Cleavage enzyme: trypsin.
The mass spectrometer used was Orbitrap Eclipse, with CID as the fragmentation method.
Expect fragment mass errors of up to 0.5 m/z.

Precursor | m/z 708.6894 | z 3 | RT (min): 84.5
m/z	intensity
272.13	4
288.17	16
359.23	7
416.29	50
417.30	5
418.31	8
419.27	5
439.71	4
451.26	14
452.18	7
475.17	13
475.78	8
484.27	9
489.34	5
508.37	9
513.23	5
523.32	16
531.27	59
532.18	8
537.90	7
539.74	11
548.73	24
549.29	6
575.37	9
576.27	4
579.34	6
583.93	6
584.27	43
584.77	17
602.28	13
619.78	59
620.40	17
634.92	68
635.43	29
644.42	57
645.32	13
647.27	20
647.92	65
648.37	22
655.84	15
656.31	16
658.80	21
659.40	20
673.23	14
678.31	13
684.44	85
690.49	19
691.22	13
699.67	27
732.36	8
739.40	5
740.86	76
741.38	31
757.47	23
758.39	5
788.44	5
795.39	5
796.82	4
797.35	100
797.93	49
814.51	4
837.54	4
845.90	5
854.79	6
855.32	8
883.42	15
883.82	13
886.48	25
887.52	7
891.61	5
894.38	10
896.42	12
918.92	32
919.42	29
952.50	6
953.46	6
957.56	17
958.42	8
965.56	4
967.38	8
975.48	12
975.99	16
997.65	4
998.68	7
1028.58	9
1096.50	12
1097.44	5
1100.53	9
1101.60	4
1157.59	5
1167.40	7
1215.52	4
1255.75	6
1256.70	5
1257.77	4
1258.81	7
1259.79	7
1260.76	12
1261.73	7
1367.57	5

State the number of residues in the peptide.
The peptide is 18 residues long.

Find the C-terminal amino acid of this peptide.
Arginine, R.

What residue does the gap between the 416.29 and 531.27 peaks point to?
The gap comes to 114.98. The residue that fits is aspartate (D), residue mass 115.03.

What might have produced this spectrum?
[TMTpro]-SDC[Carbamidomethyl]AGTAEAAELIDGALR, confident

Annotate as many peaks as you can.
288.17 is y(2), 359.23 is y(3), 416.29 is y(4), 417.30 is y(4) isotope, 484.27 is b(7)(2+), 489.34 is b(2)-H2O, 513.23 is y(5)-H2O, 531.27 is y(5), 532.18 is y(5) isotope, 575.37 is b(9)-H2O(2+), 579.34 is y(11)(2+), 584.27 is b(9)(2+), 619.78 is b(10)(2+), 644.42 is y(6), 645.32 is y(6) isotope, 684.44 is b(11)(2+), 739.40 is y(7)-H2O, 740.86 is b(12)(2+), 757.47 is y(7), 758.39 is y(7) isotope, 788.44 is b(13)-H2O(2+), 795.39 is b(5), 797.35 is b(13)(2+), 845.90 is b(14)-H2O(2+), 883.42 is b(15)(2+), 886.48 is y(8), 887.52 is y(8) isotope, 896.42 is b(6), 918.92 is b(16)(2+), 957.56 is y(9), 958.42 is y(9) isotope, 967.38 is b(7), 975.48 is b(17)(2+), 1028.58 is y(10), 1096.50 is b(8), 1097.44 is b(8) isotope, 1157.59 is y(11), 1367.57 is b(11)

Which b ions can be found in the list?
b5, b6, b7, b8, b9, b10, b11, b12, b13, b15, b16 and b17.